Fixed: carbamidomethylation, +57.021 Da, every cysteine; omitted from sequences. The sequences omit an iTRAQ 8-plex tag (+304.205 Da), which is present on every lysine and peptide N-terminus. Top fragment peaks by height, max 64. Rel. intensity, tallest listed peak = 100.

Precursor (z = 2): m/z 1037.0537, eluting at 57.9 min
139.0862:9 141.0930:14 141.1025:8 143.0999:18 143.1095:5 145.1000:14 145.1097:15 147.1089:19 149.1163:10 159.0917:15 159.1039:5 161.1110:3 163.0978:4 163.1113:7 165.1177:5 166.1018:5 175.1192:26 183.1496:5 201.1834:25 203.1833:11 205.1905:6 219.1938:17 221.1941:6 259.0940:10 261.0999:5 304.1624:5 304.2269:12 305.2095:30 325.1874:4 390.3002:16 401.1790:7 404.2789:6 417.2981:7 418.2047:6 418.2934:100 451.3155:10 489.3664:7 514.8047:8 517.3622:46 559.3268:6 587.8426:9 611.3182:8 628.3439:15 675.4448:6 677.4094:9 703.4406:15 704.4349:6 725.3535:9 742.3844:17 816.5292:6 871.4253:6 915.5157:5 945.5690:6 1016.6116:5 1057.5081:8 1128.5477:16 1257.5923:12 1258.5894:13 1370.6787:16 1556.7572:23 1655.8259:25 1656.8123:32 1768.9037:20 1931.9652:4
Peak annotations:
175.1192 y1
304.1624 y2
418.2047 y3
628.3439 y5
742.3844 y6
871.4253 y7
1057.5081 y8
1128.5477 y9
1257.5923 y10
1370.6787 y11
1556.7572 y12
1655.8259 y13
418.2934 b1
517.3622 b2
703.4406 b3
816.5292 b4
945.5690 b5
1016.6116 b6
401.1790 y3-NH3
611.3182 y5-NH3
725.3535 y6-NH3
390.3002 a1
489.3664 a2
675.4448 a3
325.1874 internal NPL
159.0917 imm. W
1258.5894 y10 isotope
Call: IVWLEAWENPLNER
Certainty: confident
Alternatives: none found
Modified residues: only the fixed ones; Monoisotopic mass: 2072.0998 Da; Precursor mass error: -3.3 ppm; Intensity explained: 53%; Source protein: Uncharacterized protein (PCOR1329_LOCUS60406, A0ABN9VUB9); Location: 66-79; Measured neutral mass: 2072.093 Da; Order not shown by the fragments: P10-L11

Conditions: Sample: Prorocentrum donghaiense. The study asks how temperature changes the proteome of the marine dinoflagellate Prorocentrum donghaiense. Cultures were acclimated semi-continuously at 19, 22, 25 and 28 °C, and two biological replicates per temperature were combined in one iTRAQ 8-plex set that was fractionated before LC-MS/MS. The sample: material: cells; medium: K medium in filtered seawater (30 psu); itraq mix: 19, 22, 25 and 28 °C, two biological replicates each. The protein sample was treated with trypsin for digestion. These are HCD spectra acquired on Q Exactive.